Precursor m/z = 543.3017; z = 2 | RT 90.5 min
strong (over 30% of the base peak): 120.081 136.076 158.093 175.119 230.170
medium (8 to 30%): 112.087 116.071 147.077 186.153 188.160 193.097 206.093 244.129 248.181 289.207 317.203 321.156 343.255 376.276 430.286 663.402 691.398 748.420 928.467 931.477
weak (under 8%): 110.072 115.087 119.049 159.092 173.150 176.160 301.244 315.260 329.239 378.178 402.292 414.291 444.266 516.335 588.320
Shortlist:
1. [TMT6plex]-SLNFGYR: highly likely, 95%
Molecular formula: C47[13C]4H77N12[15N]O13
Monoisotopic mass: 1084.5868 Da
Mass error: +1.9 ppm
Matched intensity: 65%
Bond coverage: 5 of 6
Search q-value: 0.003
Measured neutral mass: 1084.589 Da
Residues the ladder does not order: N3-F4
Peak assignments: y1 175.12; b1 317.20; b2 430.29; b4 691.40; b5 748.42; y1-NH3 158.09; y2-NH3 321.16; y3-NH3 378.18; a1 289.21; a2 402.29; a3 516.34; a4 663.40; Imm-R-NH3 112.09; Imm-F 120.08; Imm-Y 136.08; tag ion 230.17

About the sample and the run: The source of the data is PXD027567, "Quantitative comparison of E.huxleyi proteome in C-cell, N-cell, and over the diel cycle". The sample was prepared from Emiliania huxleyi. The sample was digested using trypsin. Tandem mass spectra were obtained on Q Exactive HF by means of HCD fragmentation.